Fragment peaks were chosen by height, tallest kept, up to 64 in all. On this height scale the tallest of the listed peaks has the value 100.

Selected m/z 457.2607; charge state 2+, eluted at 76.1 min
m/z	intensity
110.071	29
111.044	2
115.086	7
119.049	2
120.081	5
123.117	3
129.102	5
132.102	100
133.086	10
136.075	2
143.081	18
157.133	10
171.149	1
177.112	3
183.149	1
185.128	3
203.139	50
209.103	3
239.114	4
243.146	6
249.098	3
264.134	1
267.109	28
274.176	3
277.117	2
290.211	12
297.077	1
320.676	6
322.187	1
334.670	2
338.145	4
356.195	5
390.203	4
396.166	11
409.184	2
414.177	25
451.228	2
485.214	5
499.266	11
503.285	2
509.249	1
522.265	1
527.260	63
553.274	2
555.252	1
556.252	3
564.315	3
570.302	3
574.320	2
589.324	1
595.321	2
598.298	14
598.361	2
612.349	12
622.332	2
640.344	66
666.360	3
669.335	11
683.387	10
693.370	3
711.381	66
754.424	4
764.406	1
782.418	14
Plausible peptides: {"HEFLIAAL": "very strong"}
Mods: none
Formula: C44H68N10O11
Precursor error: -0.1 ppm
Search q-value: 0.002
Peak annotations:
m/z 110.071: imm. H
m/z 115.086: internal AA-CO
m/z 120.081: imm. F
m/z 132.102: y1
m/z 143.081: internal AA
m/z 185.128: y2-H2O
m/z 203.139: y2
m/z 239.114: a2
m/z 249.098: b2-H2O
m/z 264.134: b4^2
m/z 267.109: b2
m/z 274.176: y3
m/z 277.117: internal EF
m/z 320.676: b5^2
m/z 356.195: b6^2
m/z 390.203: internal EFL
m/z 396.166: b3-H2O
m/z 414.177: b3
m/z 499.266: a4
m/z 503.285: internal EFLI
m/z 509.249: b4-H2O
m/z 527.260: b4
m/z 612.349: a5
m/z 622.332: b5-H2O
m/z 640.344: b5
m/z 683.387: a6
m/z 693.370: b6-H2O
m/z 711.381: b6
m/z 754.424: a7
m/z 764.406: b7-H2O
m/z 782.418: b7

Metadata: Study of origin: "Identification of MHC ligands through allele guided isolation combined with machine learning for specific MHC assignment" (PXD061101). The sample was taken from Homo sapiens. W6/32 immunoprecipitation of MHC class I from CHAPS lysates, TFA elution, split onto C18 Sep-Pak with 5/20/35/50% ACN or sequential elution, C18 desalting; nanoLC (EASY-nLC 1200, C18-AQ, 44 min) on Orbitrap Exploris 480 / Q Exactive, DDA. The sample: strain: LP-1; material: cell line MHC class I immunopeptides; extract: sequential acetonitrile elution (mix). The spectra come from peptides that were not subjected to protease digestion. The fragmentation method was HCD.